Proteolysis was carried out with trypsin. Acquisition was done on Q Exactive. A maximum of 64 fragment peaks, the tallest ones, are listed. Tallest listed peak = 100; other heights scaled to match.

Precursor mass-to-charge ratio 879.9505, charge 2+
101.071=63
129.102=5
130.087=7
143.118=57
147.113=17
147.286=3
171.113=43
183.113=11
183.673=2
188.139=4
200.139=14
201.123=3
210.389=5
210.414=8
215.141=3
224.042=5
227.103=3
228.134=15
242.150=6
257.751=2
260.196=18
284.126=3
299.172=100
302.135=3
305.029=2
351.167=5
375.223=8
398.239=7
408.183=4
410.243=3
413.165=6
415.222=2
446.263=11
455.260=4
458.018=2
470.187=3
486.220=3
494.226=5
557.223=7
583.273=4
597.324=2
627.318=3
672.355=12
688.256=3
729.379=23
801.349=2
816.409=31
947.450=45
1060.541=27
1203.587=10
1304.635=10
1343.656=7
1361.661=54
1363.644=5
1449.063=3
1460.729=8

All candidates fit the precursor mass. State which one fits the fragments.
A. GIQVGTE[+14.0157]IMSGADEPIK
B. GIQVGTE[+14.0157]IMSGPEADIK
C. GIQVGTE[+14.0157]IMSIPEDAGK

B; GIQVGTE[+14.0157]IMSGPEADIK.

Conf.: strong, 90%
Ions assigned:
imm(Q): 101.071
y1-H2O: 129.102
y1-NH3: 130.087
a2: 143.118
y1: 147.113
b2: 171.113
int(QV-CO): 200.139
int(PE): 227.103
int(QV): 228.134
int(IQ): 242.150
y2: 260.196
int(GPE): 284.126
b3: 299.172
int(GTE[+14.0157]): 302.135
y3: 375.223
b4: 398.239
int(PEAD): 413.165
int(GTE[+14.0157]I): 415.222
y4: 446.263
b5: 455.260
y6: 672.355
y7: 729.379
y8: 816.409
y9: 947.450
y10: 1060.541
y11: 1203.587
y12: 1304.635
y13-H2O: 1343.656
y13: 1361.661
y14: 1460.729